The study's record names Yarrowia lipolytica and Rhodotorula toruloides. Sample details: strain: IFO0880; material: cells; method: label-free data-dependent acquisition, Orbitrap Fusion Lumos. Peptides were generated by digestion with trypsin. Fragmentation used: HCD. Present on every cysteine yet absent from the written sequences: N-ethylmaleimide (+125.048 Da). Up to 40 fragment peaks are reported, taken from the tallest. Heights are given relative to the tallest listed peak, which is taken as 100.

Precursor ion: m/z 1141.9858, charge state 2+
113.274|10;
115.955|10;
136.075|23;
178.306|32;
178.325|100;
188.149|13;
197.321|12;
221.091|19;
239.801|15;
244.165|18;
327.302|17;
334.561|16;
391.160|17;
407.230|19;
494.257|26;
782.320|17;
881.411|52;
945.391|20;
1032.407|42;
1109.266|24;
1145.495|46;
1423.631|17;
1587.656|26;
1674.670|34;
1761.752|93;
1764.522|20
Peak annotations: 244.165 y2, 407.230 y3, 782.320 y5, 945.391 y6, 1032.407 y7, 1145.495 y8, 1587.656 y11, 1674.670 y12, 221.091 b2, 391.160 b4-H2O, 136.075 Imm-Y
Leading candidate: YGSTISSCDVLSYCM(ox)YPK (very strong)
Elemental formula: C100H147N21O34S3
Calculated monoisotopic mass: 2281.9581 Da
Precursor error: -0.5 ppm
Explained intensity: 38%
Taxon: Rhodotorula toruloides
Measured neutral mass: 2281.957 Da
Order taken from the database: Y1-G2, S3-S6, C8-V10, C14-M15, P17-K18